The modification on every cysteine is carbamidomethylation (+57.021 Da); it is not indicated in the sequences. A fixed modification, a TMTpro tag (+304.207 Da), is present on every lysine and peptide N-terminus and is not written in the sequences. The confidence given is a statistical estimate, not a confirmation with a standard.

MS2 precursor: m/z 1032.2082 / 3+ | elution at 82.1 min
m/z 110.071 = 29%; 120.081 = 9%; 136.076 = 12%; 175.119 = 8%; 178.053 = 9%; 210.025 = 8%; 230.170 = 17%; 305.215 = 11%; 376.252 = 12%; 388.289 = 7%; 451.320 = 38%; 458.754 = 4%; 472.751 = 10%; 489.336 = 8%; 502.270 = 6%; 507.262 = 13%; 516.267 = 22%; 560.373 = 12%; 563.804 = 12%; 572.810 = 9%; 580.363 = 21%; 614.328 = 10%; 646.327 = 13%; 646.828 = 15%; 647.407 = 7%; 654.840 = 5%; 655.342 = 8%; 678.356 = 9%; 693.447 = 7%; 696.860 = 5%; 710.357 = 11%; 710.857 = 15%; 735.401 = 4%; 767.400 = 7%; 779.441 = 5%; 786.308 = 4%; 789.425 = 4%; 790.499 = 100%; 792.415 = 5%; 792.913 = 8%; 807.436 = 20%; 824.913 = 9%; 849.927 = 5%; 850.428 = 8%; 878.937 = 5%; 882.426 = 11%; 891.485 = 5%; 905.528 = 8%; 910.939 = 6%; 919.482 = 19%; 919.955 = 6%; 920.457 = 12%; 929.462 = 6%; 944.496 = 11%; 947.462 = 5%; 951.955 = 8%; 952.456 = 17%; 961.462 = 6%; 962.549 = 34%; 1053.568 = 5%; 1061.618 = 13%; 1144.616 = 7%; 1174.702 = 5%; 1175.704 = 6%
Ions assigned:
- 451.320: y1 +K
- 580.363: y2 +E
- 693.447: y3 +L
- 790.499: y4 +P
- 905.528: y5 +D
- 962.549: y6 +G
- 1061.618: y7 +V
- 1174.702: y8 +L
- 376.252: b1 +A
- 489.336: b2 +L
- 560.373: b3 +A
- 647.407: b4 +S
- 807.436: b5 +C
- 944.496: b6 +H
- 472.751: b6++
- 516.267: b7++ +S
- 1144.616: b8 +L
- 572.810: b8++
- 646.327: b9++ +M(ox)
- 710.357: b10++ +Q
- 789.425: b5-H2O
- 507.262: b7-H2O++
- 563.804: b8-H2O++
- 951.955: b15-H2O++
- 952.456: b15-NH3++
- 779.441: a5
- 502.270: internal LM(ox)QL
- 110.071: imm H
- 305.215: cleaved tag
- 646.828: b9++ isotope
- 710.857: b10++ isotope
- 1175.704: y8 isotope
Interpretation: ALASCHSLM(ox)QLDDGTLVGDPLEK
Match confidence: high
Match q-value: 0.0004; Precursor neutral mass: 3093.603 Da; Stretches of unproven order: L11-T15

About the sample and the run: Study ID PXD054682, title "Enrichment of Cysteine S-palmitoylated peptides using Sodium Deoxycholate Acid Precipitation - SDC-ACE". Organisms in this study: Acyrthosiphon pisum and Mus musculus. Sample conditions: material: tissue membrane protein fraction (pooled TMT mix of six tissues); tmt channels: kidney, heart, brain, liver, brown adipose tissue, white adipose tissue (2 replicates each), tissue mixture; extract: SDC-ACE enriched de-palmitoylated peptides; method: TMTpro labelling, high pH RP fractionation, Orbitrap Exploris 480, HCD; fraction: high pH fraction 04. Peptides were generated by digestion with trypsin. Fragmentation mode: HCD.